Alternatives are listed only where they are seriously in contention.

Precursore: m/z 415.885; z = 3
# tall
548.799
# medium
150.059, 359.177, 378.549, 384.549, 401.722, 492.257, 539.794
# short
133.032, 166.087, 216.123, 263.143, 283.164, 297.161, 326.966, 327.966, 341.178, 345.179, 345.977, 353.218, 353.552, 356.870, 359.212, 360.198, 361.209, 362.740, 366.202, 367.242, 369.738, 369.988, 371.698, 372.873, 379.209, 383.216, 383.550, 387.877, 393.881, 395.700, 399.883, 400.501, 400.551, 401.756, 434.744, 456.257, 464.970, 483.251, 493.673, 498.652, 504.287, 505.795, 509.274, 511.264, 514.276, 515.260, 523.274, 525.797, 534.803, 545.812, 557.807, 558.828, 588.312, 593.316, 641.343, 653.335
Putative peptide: ARLDHKFDLM [99%]
Mods: none; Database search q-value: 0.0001; Neutral mass: 1244.633 Da
Marked peaks:
* 150.059 = y1
* 263.143 = y2
* 297.161 = b5++
* 361.209 = b6++
* 395.700 = y6++
* 434.744 = b7++
* 456.257 = b4
* 483.251 = b8-H2O++
* 492.257 = b8++
* 539.794 = b9-H2O++
* 548.799 = b9++
* 593.316 = b5
* 653.335 = y5

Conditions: The specimen is from Homo sapiens. Sample details: material: CD34-enriched hematopoietic progenitor cells from mobilized blood; clinical group: benign (no hematological malignancy); extract: HLA class I peptides (W6/32 immunoaffinity); method: nano-LC-MS/MS, Orbitrap Fusion Lumos, CID, positive. No enzymatic digestion preceded the measurement of these peptides. Precursor fragmentation: CID.